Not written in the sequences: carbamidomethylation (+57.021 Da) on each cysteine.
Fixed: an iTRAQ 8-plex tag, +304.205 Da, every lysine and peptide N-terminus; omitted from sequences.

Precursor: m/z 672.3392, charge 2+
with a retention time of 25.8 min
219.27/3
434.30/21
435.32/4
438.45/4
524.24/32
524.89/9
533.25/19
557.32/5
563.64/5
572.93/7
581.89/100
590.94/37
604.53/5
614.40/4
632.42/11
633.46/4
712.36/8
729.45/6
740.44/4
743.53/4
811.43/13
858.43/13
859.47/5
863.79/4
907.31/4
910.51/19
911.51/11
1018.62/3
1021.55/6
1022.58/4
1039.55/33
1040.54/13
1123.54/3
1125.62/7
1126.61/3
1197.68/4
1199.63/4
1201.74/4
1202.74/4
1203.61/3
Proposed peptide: EVVSRGDDY, 0.99
Modified residues: only the fixed ones
Chemical formula: C50[13C]7H90N15[15N]O21
Calculated monoisotopic mass: 1342.6672 Da
Precursor mass error: -2.5 ppm
Explained intensity: 59%
Cleavages seen: 5 of 8
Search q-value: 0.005
Precursor neutral mass: 1342.664 Da
Order not fixed by the main ion series: S4-D7
Fragment ions:
219.27/3 <?>
434.30/21 <b1+>
435.32/4 <b1+ 13C>
438.45/4 <?>
524.24/32 <b7++>
524.89/9 <?>
533.25/19 <b2+>
557.32/5 <?>
563.64/5 <?>
572.93/7 <?>
581.89/100 <b8++>
590.94/37 <?>
604.53/5 <a3+>
614.40/4 <b3-H2O+>
632.42/11 <b3+>
633.46/4 <b3+ 13C>
712.36/8 <y6+>
729.45/6 <?>
740.44/4 <?>
743.53/4 <?>
811.43/13 <y7+>
858.43/13 <b5-NH3+>
859.47/5 <b5-NH3+ 13C>
863.79/4 <?>
907.31/4 <?>
910.51/19 <y8+>
911.51/11 <y8+ 13C>
1018.62/3 <?>
1021.55/6 <?>
1022.58/4 <?>
1039.55/33 <?>
1040.54/13 <?>
1123.54/3 <?>
1125.62/7 <?>
1126.61/3 <?>
1197.68/4 <?>
1199.63/4 <?>
1201.74/4 <?>
1202.74/4 <?>
1203.61/3 <?>

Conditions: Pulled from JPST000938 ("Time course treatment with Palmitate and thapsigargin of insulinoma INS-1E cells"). Taxon: Rattus rattus. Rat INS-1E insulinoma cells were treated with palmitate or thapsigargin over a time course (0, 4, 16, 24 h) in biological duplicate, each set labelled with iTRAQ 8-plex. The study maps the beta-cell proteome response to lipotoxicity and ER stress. Sample details: material: INS-1E insulinoma cells; strain: INS-1E. Proteolytic enzyme: trypsin. Setup: LTQ Orbitrap Velos, CID. Fragment m/z values are accurate only to about 0.5.